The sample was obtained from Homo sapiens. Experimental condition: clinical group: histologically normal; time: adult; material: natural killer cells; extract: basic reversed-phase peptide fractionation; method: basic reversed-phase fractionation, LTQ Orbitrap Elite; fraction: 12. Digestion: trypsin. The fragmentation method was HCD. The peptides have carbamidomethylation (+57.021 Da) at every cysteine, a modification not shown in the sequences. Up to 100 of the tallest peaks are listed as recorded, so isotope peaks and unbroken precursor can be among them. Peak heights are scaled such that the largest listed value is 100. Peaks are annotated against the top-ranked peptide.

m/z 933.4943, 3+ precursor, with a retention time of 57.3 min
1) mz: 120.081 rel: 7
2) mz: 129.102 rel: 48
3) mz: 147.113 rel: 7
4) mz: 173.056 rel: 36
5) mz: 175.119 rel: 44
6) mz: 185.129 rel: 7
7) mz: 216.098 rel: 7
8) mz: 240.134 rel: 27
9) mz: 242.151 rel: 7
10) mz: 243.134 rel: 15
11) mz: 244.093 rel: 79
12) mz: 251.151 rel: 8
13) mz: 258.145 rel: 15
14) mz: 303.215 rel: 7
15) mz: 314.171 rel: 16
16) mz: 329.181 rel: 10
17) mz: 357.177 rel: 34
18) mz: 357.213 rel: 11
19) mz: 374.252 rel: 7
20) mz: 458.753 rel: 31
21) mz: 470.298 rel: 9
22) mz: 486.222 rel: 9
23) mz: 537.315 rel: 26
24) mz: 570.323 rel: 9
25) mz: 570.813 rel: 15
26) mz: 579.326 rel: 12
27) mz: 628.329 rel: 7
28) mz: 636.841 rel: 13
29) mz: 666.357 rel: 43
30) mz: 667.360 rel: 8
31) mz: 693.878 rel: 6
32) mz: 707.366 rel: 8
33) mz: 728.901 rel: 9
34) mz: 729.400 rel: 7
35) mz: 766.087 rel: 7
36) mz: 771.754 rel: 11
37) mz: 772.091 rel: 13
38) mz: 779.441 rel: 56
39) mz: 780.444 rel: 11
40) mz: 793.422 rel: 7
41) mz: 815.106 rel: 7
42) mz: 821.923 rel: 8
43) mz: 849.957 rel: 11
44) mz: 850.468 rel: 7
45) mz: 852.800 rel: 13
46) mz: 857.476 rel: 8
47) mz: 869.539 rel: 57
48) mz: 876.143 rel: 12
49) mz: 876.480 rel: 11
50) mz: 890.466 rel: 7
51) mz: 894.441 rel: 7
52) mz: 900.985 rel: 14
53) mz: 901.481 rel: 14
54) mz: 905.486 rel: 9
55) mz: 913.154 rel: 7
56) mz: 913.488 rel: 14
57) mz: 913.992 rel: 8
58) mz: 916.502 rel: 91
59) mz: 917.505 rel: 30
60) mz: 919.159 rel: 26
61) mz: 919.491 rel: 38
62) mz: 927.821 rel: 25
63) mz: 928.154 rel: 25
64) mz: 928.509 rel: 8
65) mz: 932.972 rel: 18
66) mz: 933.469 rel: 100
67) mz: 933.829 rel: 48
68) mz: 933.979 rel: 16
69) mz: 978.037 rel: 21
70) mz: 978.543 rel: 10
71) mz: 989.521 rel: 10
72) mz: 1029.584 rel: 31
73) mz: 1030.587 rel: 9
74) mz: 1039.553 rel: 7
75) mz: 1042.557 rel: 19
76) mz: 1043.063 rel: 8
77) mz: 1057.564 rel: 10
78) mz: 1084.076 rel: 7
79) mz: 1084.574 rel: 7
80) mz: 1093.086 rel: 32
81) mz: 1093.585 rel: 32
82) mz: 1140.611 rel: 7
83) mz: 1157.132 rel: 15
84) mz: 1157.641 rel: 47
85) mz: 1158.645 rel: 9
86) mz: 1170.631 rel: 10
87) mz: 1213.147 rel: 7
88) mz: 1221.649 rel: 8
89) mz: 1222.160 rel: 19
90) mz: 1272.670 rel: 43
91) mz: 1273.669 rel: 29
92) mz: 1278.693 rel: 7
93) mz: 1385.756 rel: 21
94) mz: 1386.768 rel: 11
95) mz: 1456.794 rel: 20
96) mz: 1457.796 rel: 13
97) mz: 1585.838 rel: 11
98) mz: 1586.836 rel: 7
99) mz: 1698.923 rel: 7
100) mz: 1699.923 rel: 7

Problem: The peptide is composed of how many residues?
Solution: Residue count: 23.

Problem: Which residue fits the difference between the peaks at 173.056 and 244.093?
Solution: Taking the difference yields 71.037, in agreement with alanine (A), residue mass 71.037.

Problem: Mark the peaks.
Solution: y1 +R at 175.119, y2 +K at 303.215, y3 +A at 374.252, y4 +Y at 537.315, y5 +E at 666.357, y6 +L at 779.441, y7 +H at 916.502, y7^2+ at 458.753, y8 +L at 1029.584, y9 +Q at 1157.641, y9^2+ at 579.326, y10 +D at 1272.670, y10^2+ at 636.841, y11 +I at 1385.756, y12 +A at 1456.794, y12^2+ at 728.901, y13 +E at 1585.838, y13^2+ at 793.422, y14 +L at 1698.923, y14^2+ at 849.957, y16^2+ +KQ at 978.037, y17^2+ +E at 1042.557, y18^2+ +T at 1093.086, y19^2+ +K at 1157.132, y20^2+ +E at 1221.649, y22^3+ +AL at 876.143, b1 +[+43.0058]-E at 173.056, b2 +A at 244.093, b3 +L at 357.177, b4 +E at 486.222, b12^2+ at 707.366, y9-NH3 at 1140.611, y9-H2O^2+ at 570.323, y9-NH3^2+ at 570.813, y10-NH3^2+ at 628.329, y15-NH3^2+ at 905.486, y18-H2O^2+ at 1084.076, y20-NH3^2+ at 1213.147, a2 at 216.098, a3 at 329.181, p-NH3^3+ at 927.821, internal-AL at 185.129, internal-EK-H2O at 240.134, internal-QL at 242.151, internal-LE at 243.134, internal-LH at 251.151, internal-EK at 258.145, internal-ALE at 314.171, y5 isotope at 667.360, y12^2+ isotope at 729.400, y6 isotope at 780.444, y22^3+ isotope at 876.480, y7 isotope at 917.505, p-NH3^3+ isotope at 928.154, y16^2+ isotope at 978.543, y8 isotope at 1030.587, y17^2+ isotope at 1043.063, y18-H2O^2+ isotope at 1084.574, y18^2+ isotope at 1093.585, y9 isotope at 1158.645, y20^2+ isotope at 1222.160, y10 isotope at 1273.669, y11 isotope at 1386.768, y12 isotope at 1457.796, y13 isotope at 1586.836, y14 isotope at 1699.923

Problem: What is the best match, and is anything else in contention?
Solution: [+43.0058]-EALEKTEKQLEAIDQLHLEYAKR - 0.99